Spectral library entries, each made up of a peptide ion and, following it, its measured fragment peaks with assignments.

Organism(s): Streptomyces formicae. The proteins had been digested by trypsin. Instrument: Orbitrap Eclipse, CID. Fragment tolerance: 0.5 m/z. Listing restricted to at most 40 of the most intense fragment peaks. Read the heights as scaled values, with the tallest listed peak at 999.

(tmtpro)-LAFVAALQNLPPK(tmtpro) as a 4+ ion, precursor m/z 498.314
Mz 322.76 Int 120, Mz 323.17 Int 999 <y3^2>, Mz 323.72 Int 198, Mz 368.21 Int 209, Mz 368.74 Int 49,
Mz 403.71 Int 377, Mz 404.29 Int 78, Mz 411.54 Int 37, Mz 419.55 Int 51, Mz 439.28 Int 357 <b6^2>,
Mz 439.83 Int 120, Mz 440.29 Int 77, Mz 449.23 Int 156, Mz 449.67 Int 99, Mz 451.32 Int 90 <y1>,
Mz 469.21 Int 42, Mz 480.22 Int 185, Mz 481.20 Int 41, Mz 481.71 Int 239, Mz 489.33 Int 45 <b2>,
Mz 540.32 Int 46, Mz 548.39 Int 289 <y2>, Mz 549.38 Int 51 <y2 isotope>, Mz 557.41 Int 218 <y7^2>, Mz 557.90 Int 54,
Mz 592.90 Int 183 <y8^2>, Mz 593.36 Int 60, Mz 611.36 Int 67, Mz 616.88 Int 284 <b9^2>, Mz 617.40 Int 123,
Mz 628.36 Int 178, Mz 628.88 Int 118 <y9^2>, Mz 636.45 Int 148 <b3>, Mz 637.35 Int 46 <b3 isotope>, Mz 645.49 Int 383 <y3>,
Mz 646.46 Int 84 <y3 isotope>, Mz 672.90 Int 46, Mz 673.42 Int 690 <b10^2>, Mz 673.95 Int 518, Mz 735.51 Int 88 <b4>
Estimated probability: 99%

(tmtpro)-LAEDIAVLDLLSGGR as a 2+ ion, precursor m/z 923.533
Mz 418.20 Int 124 <b1>, Mz 422.31 Int 168, Mz 484.20 Int 106, Mz 489.32 Int 102 <b2 or y5>, Mz 492.23 Int 86,
Mz 590.33 Int 107 <a3>, Mz 602.35 Int 322 <y6>, Mz 618.33 Int 84 <b3>, Mz 733.35 Int 291 <b4>, Mz 776.37 Int 103,
Mz 802.35 Int 219, Mz 805.30 Int 96, Mz 830.45 Int 115 <y8>, Mz 846.49 Int 128 <b5>, Mz 883.67 Int 123,
Mz 887.25 Int 85, Mz 887.59 Int 84, Mz 891.67 Int 151, Mz 892.66 Int 99, Mz 897.13 Int 113,
Mz 899.39 Int 103 <b6-18>, Mz 900.49 Int 120 <b6-17>, Mz 903.31 Int 101, Mz 904.61 Int 126, Mz 905.48 Int 999,
Mz 947.49 Int 169, Mz 1000.57 Int 95 <y10>, Mz 1016.52 Int 119 <b7>, Mz 1113.62 Int 324 <y11>, Mz 1228.64 Int 93 <y12>,
Mz 1244.73 Int 343 <b9>, Mz 1354.64 Int 167, Mz 1357.71 Int 177 <y13>, Mz 1428.78 Int 256 <y14>, Mz 1441.71 Int 110,
Mz 1685.86 Int 151, Mz 1688.88 Int 200, Mz 1689.89 Int 213, Mz 1690.88 Int 252, Mz 1691.91 Int 134
Estimated probability: 99%

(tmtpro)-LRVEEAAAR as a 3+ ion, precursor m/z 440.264
Mz 175.16 Int 116 <y1>, Mz 229.07 Int 42 <y2-17>, Mz 276.23 Int 999, Mz 277.20 Int 863, Mz 287.68 Int 118 <b2^2>,
Mz 317.07 Int 42 <y3>, Mz 321.17 Int 37, Mz 388.17 Int 234 <y4>, Mz 401.71 Int 164 <b4^2>, Mz 410.76 Int 32,
Mz 419.64 Int 30, Mz 420.61 Int 94, Mz 431.27 Int 40, Mz 434.31 Int 65 <prec-18^3>, Mz 466.30 Int 186 <b5^2>,
Mz 499.24 Int 34 <y5-18>, Mz 517.33 Int 243 <y5>, Mz 537.34 Int 195 <b7^2>, Mz 537.83 Int 110, Mz 557.45 Int 122 <b2-17>,
Mz 558.75 Int 49, Mz 571.34 Int 46, Mz 572.87 Int 498 <b8^2>, Mz 573.42 Int 176, Mz 579.18 Int 113,
Mz 579.79 Int 856, Mz 580.34 Int 314, Mz 580.78 Int 271, Mz 581.30 Int 423, Mz 581.79 Int 552,
Mz 582.36 Int 489, Mz 582.84 Int 344, Mz 583.40 Int 130, Mz 594.27 Int 100, Mz 594.84 Int 111,
Mz 595.32 Int 78, Mz 646.38 Int 91 <y6>, Mz 656.44 Int 67 <b3-17>, Mz 745.38 Int 56 <y7>, Mz 746.52 Int 30 <y7 isotope>
Estimated probability: 99%

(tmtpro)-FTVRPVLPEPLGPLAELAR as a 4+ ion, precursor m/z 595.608
Mz 268.19 Int 43, Mz 385.32 Int 385 <y7^2>, Mz 413.88 Int 336 <y8^2>, Mz 448.50 Int 46, Mz 451.36 Int 57,
Mz 481.05 Int 224, Mz 488.33 Int 114 <y4>, Mz 489.26 Int 51 <y4 isotope>, Mz 494.26 Int 37, Mz 503.17 Int 56,
Mz 509.45 Int 51, Mz 512.64 Int 43, Mz 518.95 Int 666 <y10^2>, Mz 531.82 Int 36, Mz 537.84 Int 426,
Mz 539.21 Int 41, Mz 559.47 Int 405 <y5>, Mz 560.39 Int 60 <y5 isotope>, Mz 569.47 Int 37, Mz 570.05 Int 45,
Mz 577.42 Int 68, Mz 586.37 Int 74, Mz 586.85 Int 70, Mz 607.69 Int 38, Mz 631.37 Int 82,
Mz 631.78 Int 85 <y12^2>, Mz 672.62 Int 999 <b9^2 or y6>, Mz 674.71 Int 37, Mz 712.55 Int 41, Mz 735.98 Int 46,
Mz 768.41 Int 38, Mz 769.40 Int 294 <y7>, Mz 770.42 Int 86 <y7 isotope>, Mz 777.47 Int 342 <b11^2>, Mz 778.06 Int 229,
Mz 796.96 Int 36, Mz 805.94 Int 396 <b12^2>, Mz 806.58 Int 241, Mz 826.48 Int 191 <y8>, Mz 827.45 Int 58 <y8 isotope>
Estimated probability: 99%